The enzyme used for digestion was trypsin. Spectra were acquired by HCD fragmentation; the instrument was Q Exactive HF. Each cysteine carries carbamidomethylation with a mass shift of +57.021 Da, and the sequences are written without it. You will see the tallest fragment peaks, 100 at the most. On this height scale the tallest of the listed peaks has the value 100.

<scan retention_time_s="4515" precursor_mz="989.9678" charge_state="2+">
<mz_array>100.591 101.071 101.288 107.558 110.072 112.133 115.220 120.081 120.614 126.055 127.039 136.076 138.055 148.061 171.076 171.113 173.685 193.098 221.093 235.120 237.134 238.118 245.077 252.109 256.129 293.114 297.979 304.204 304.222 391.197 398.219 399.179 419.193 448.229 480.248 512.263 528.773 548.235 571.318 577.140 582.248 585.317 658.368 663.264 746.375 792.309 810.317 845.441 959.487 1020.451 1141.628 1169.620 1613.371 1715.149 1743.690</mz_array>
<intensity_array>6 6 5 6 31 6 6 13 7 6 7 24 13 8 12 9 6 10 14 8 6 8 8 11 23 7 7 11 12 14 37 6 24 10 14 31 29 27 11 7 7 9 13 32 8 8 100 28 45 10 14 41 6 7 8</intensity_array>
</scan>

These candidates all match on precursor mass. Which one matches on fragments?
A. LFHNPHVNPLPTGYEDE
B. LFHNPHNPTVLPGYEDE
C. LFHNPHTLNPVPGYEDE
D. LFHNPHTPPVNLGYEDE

Best fit: A

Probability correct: 99%
Ion assignments:
m/z 148.061: y1
m/z 810.317: y7
m/z 1020.451: y9
m/z 398.219: b3
m/z 512.263: b4
m/z 746.375: b6
m/z 845.441: b7
m/z 959.487: b8
m/z 480.248: b8²⁺
m/z 528.773: b9²⁺
m/z 1169.620: b10
m/z 585.317: b10²⁺
m/z 245.077: y2-H2O
m/z 792.309: y7-H2O
m/z 1141.628: a10
m/z 193.098: internal GY-CO
m/z 221.093: internal GY
m/z 235.120: internal PH
m/z 237.134: internal HV
m/z 238.118: internal PTG-H2O
m/z 252.109: internal HN
m/z 256.129: internal PTG
m/z 293.114: internal YE
m/z 399.179: internal FHN
m/z 419.193: internal PTGY
m/z 448.229: internal NPHV
m/z 548.235: internal PTGYE
m/z 658.368: internal PHVNPL
m/z 663.264: internal PTGYED
m/z 110.072: Imm-H
m/z 120.081: Imm-F
m/z 136.076: Imm-Y